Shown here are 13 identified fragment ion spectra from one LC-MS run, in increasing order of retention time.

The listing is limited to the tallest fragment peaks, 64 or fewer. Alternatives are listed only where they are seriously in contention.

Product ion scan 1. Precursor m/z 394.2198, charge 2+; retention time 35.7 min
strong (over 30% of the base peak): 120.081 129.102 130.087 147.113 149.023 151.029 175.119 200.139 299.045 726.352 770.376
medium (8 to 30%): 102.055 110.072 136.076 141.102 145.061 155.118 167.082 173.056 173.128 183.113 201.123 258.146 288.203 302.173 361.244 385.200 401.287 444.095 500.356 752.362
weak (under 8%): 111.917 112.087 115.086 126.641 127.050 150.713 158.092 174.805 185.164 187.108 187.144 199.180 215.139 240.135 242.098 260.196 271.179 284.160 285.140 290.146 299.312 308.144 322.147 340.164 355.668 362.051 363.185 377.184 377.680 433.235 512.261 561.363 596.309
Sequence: DGDVLIR, probability 90%
PTMs: none; Explained intensity: 12%; Backbone bonds with an ion: 5 of 6
Assignments:
immonium R-NH3: 112.087
a(2): 145.061
y(1)-NH3: 158.092
b(2): 173.056
y(1): 175.119
y(2)-NH3: 271.179
y(2): 288.203
y(3): 401.287
y(4): 500.356

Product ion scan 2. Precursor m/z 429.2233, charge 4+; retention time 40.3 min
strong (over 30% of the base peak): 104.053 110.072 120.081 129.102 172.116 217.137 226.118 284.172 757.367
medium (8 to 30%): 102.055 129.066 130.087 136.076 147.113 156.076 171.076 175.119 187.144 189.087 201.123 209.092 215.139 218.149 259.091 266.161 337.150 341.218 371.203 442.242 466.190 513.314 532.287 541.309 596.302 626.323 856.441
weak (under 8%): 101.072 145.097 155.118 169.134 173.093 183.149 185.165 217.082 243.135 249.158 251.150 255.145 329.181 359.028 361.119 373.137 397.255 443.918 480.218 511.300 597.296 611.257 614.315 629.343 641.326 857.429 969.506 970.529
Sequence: MLEENKIVMDNLHK, probability 99%
PTMs: none; Explained intensity: 53%; Backbone bonds with an ion: 8 of 13
Assignments:
immonium E: 102.055
immonium M: 104.053
immonium H: 110.072
y(1)-H2O: 129.102
y(1)-NH3: 130.087
y(1): 147.113
a(2): 217.137
y(2)-H2O: 266.161
y(2): 284.172
int MDN: 361.119
int EEN: 373.137
y(3): 397.255
int DNLH: 480.218
y(4): 511.300
y(5): 626.323
y(6): 757.367
y(7): 856.441
y(8): 969.506

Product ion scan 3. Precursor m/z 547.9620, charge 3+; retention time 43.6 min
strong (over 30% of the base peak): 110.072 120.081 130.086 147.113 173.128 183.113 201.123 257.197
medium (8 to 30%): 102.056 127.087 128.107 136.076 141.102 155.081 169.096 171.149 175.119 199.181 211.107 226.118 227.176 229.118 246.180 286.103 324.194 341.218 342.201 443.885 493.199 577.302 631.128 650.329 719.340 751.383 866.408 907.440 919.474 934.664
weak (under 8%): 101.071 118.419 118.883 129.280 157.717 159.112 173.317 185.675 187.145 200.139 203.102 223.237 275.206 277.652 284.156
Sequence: EVLLNPGPATTTDSVK, probability 90%
PTMs: none; Explained intensity: 33%; Backbone bonds with an ion: 7 of 15
Assignments:
a(1): 102.056
y(1)-NH3: 130.086
y(1): 147.113
a(2): 201.123
b(2)-H2O: 211.107
int GPA: 226.118
b(2): 229.118
y(2): 246.180
b(3)-H2O: 324.194
int LLN: 341.218
b(3): 342.201
y(6): 650.329
y(7): 751.383
y(9): 919.474

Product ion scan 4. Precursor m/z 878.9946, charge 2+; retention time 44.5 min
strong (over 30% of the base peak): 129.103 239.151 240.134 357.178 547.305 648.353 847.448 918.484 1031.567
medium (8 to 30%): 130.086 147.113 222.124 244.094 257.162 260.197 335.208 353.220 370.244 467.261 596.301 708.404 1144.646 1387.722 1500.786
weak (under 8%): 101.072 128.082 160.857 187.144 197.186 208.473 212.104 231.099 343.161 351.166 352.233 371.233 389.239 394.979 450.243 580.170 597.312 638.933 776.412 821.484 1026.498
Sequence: QKINELIAAQTGTEIK, probability 99%
PTMs: none; Explained intensity: 87%; Backbone bonds with an ion: 12 of 15
Assignments:
a(1): 101.072
y(1)-H2O: 129.103
y(1)-NH3: 130.086
y(1): 147.113
int TE: 231.099
b(2)-H2O: 239.151
b(2)-NH3: 240.134
int NE: 244.094
b(2): 257.162
y(2): 260.197
b(3)-H2O: 352.233
b(3)-NH3: 353.220
int INE: 357.178
b(3): 370.244
y(3)-H2O: 371.233
y(3): 389.239
b(4)-NH3: 467.261
y(5): 547.305
b(5)-NH3: 596.301
y(6): 648.353
b(6)-H2O: 708.404
y(7): 776.412
b(7)-H2O: 821.484
y(8): 847.448
y(9): 918.484
y(10): 1031.567
y(11): 1144.646
y(13): 1387.722

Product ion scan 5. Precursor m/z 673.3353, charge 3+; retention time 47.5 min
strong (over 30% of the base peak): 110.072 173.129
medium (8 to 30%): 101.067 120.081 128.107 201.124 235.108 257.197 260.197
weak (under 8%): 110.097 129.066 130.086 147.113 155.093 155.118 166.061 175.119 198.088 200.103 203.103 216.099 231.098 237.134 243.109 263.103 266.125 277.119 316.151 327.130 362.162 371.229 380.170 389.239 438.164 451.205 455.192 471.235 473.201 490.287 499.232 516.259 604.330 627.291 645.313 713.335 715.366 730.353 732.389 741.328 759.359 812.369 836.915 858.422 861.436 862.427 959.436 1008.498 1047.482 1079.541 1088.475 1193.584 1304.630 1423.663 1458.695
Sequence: AGAFGVDRDGTLVNPANGMR, probability 90%
PTMs: none; Explained intensity: 13%; Backbone bonds with an ion: 7 of 19
Assignments:
immonium F: 120.081
b(2): 129.066
y(1): 175.119
b(3): 200.103
y(6): 645.313
y(7): 759.359
y(8): 858.422
b(11): 1047.482
Likely also present: TVDFVHQNAFEQNTEIK (3+), giving y(1) 147.113, b(2) 201.124, y(2) 260.197, b(3) 316.151, y(3) 389.239, y(4) 490.287, y(5) 604.330, y(6) 732.389, y(7) 861.436, y(8) 1008.498, y(9) 1079.541, y(10) 1193.584, y(12) 1458.695

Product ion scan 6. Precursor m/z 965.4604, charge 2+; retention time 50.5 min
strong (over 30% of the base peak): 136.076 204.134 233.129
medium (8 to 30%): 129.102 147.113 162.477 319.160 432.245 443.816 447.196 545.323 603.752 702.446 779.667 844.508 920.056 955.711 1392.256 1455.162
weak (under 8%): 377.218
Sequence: ESYPYGENGSSTIILDGK, probability 90%
PTMs: none; Explained intensity: 52%; Backbone bonds with an ion: 5 of 17
Assignments:
y(1)-H2O: 129.102
immonium Y: 136.076
y(1): 147.113
y(2): 204.134
y(3): 319.160
y(4): 432.245
y(5): 545.323

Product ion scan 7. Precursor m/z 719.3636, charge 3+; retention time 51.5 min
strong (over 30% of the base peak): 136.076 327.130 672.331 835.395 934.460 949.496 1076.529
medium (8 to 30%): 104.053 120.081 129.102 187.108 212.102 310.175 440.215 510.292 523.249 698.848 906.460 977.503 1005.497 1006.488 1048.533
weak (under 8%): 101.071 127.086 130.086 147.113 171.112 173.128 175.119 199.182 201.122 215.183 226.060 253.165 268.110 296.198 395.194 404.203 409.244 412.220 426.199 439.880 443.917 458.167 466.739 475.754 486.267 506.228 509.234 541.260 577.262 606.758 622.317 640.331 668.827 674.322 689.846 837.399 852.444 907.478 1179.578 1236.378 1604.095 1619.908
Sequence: IRESADYVAAMPNDITVYK, probability 99%
PTMs: none; Explained intensity: 79%; Backbone bonds with an ion: 12 of 18
Assignments:
immonium M: 104.053
b(2)-NH3 2+: 127.086
y(1)-H2O: 129.102
y(1)-NH3: 130.086
immonium Y: 136.076
y(1): 147.113
int VA: 171.112
int TV-CO: 173.128
int TV: 201.122
int PN: 212.102
b(2)-NH3: 253.165
y(2): 310.175
int PND: 327.130
y(3): 409.244
int PNDI: 440.215
int MPND: 458.167
y(8)-NH3 2+: 466.739
b(4): 486.267
y(4): 510.292
int PNDIT: 541.260
int PNDITV: 640.331
b(6): 672.331
b(7): 835.395
y(7): 852.444
a(8): 906.460
b(8): 934.460
y(8): 949.496
a(9): 977.503
b(9): 1005.497
a(10): 1048.533
b(10): 1076.529

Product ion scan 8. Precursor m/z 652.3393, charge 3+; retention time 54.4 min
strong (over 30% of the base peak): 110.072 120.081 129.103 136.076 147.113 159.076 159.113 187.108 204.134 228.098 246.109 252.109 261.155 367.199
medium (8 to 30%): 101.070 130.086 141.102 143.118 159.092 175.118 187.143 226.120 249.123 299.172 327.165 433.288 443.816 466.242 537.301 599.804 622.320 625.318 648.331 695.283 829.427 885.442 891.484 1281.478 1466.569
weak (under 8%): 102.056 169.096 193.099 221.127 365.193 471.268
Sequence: TGSVFTIHNIGYQGIYGK, probability 90%
PTMs: none; Explained intensity: 76%; Backbone bonds with an ion: 8 of 17
Assignments:
immonium Q: 101.070
immonium H: 110.072
immonium F: 120.081
y(1)-H2O: 129.103
y(1)-NH3: 130.086
immonium Y: 136.076
y(1): 147.113
b(2): 159.076
y(2)-NH3: 187.108
y(2): 204.134
int FT-CO: 221.127
b(3)-H2O: 228.098
b(3): 246.109
int FT: 249.123
int HN: 252.109
int QGI: 299.172
b(4)-H2O: 327.165
int IHN: 365.193
y(3): 367.199
int TIHN: 466.242
y(5): 537.301
y(11) 2+: 625.318
y(6)-NH3: 648.331
y(8): 885.442

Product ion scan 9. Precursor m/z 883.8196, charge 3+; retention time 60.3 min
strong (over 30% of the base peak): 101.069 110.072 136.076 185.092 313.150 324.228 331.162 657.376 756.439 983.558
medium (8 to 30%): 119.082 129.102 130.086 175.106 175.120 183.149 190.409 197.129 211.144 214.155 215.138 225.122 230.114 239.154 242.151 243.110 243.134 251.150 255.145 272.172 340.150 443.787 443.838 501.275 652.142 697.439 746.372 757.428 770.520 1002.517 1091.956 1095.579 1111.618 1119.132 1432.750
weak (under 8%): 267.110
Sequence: TTQLPIILHEAGYTQGGIVGVTQPR, probability 90%
PTMs: none; Explained intensity: 73%; Backbone bonds with an ion: 9 of 24
Assignments:
immonium Q: 101.069
immonium H: 110.072
immonium Y: 136.076
a(2): 175.106
y(1): 175.120
int LP-CO: 183.149
b(2)-H2O: 185.092
int LP: 211.144
int QL-CO: 214.155
int TQ: 230.114
int QL: 242.151
int QGG: 243.110
int LH: 251.150
y(2)-NH3: 255.145
int HE: 267.110
y(2): 272.172
b(3)-H2O: 313.150
int LPI: 324.228
b(3): 331.162
y(4): 501.275
y(6): 657.376
y(7): 756.439
y(10): 983.558
y(11): 1111.618
y(14): 1432.750

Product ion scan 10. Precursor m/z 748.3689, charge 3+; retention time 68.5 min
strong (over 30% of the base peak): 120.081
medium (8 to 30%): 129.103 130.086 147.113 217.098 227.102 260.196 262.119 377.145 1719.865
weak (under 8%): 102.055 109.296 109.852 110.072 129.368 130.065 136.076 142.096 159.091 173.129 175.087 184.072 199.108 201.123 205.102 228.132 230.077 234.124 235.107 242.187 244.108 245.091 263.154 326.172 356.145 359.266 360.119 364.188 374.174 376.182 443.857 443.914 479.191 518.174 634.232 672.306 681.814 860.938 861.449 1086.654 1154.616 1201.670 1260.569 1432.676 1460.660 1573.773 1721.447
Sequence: FNDFPEEYDVERLETVLK, probability 90%
PTMs: none; Explained intensity: 76%; Backbone bonds with an ion: 8 of 17
Assignments:
immonium E: 102.055
immonium F: 120.081
y(1)-H2O: 129.103
y(1)-NH3: 130.086
immonium Y: 136.076
y(1): 147.113
int TV-CO: 173.129
int PE-CO: 199.108
int TV: 201.123
int PE: 227.102
int ND: 230.077
a(2): 234.124
y(2)-H2O: 242.187
b(2)-H2O: 244.108
b(2)-NH3: 245.091
y(2): 260.196
b(2): 262.119
int PEE: 356.145
y(3): 359.266
b(3)-NH3: 360.119
int FPE: 374.174
b(3): 377.145
int PEEYD: 634.232
y(9): 1086.654
y(10): 1201.670
y(14): 1719.865

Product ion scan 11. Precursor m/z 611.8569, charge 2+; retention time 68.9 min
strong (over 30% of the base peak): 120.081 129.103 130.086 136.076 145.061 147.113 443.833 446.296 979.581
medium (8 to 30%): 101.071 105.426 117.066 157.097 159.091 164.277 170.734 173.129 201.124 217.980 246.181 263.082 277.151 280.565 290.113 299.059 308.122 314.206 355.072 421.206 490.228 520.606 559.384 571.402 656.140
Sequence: SGVGSYILSLVK, probability 99%
PTMs: none; Explained intensity: 64%; Backbone bonds with an ion: 6 of 11
Assignments:
a(2): 117.066
y(1)-H2O: 129.103
y(1)-NH3: 130.086
immonium Y: 136.076
b(2): 145.061
y(1): 147.113
int GV: 157.097
int LS-CO: 173.129
int LS: 201.124
y(2): 246.181
int GSY-H2O: 290.113
int GSY: 308.122
int ILS: 314.206
int GSYI: 421.206
y(4): 446.296
y(5): 559.384
y(9): 979.581

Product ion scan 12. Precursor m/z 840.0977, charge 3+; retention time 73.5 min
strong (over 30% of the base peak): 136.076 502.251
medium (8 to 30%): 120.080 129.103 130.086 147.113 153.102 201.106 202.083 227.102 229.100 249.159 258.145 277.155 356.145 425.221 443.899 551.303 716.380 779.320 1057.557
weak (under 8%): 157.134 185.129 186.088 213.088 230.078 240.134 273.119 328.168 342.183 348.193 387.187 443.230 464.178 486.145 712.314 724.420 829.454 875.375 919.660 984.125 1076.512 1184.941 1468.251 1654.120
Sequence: IYANDSDLLAISNAPMLTIPEEK, probability 90%
PTMs: none; Explained intensity: 75%; Backbone bonds with an ion: 9 of 22
Assignments:
y(1)-H2O: 129.103
y(1)-NH3: 130.086
immonium Y: 136.076
y(1): 147.113
int LA-CO: 157.134
int LA: 185.129
int AN: 186.088
int PM-CO: 201.106
int SN: 202.083
int PE: 227.102
int PM: 229.100
int ND: 230.078
a(2): 249.159
y(2)-H2O: 258.145
int SNA: 273.119
b(2): 277.155
int PML: 342.183
b(3): 348.193
int PEE: 356.145
y(3)-H2O: 387.187
int PMLT: 443.230
int YAND: 464.178
y(4): 502.251
y(6): 716.380
b(7): 779.320
y(7): 829.454
b(8)-NH3: 875.375
y(9): 1057.557
b(10): 1076.512

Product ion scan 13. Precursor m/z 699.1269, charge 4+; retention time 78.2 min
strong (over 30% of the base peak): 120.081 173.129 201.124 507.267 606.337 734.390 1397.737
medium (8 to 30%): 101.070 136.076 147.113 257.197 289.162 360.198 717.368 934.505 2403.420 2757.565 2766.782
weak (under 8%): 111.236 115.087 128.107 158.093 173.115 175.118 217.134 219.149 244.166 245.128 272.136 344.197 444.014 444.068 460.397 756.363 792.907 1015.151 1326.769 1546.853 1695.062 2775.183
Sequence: TVFGTSLAEVNKLDGDIVSLQVFAGGR, probability 90%
PTMs: none; Explained intensity: 68%; Backbone bonds with an ion: 10 of 26
Assignments:
immonium Q: 101.070
immonium F: 120.081
y(1)-NH3: 158.093
a(2): 173.129
y(1): 175.118
b(2): 201.124
y(3)-NH3: 272.136
y(3): 289.162
y(4): 360.198
y(5): 507.267
y(6): 606.337
y(14) 2+: 717.368
y(7): 734.390
y(9): 934.505
y(15): 1546.853

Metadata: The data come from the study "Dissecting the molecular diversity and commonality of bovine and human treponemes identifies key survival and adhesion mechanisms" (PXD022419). Sample details: material: cell pellet. Digestion enzyme: trypsin. Instrument used: Q Exactive.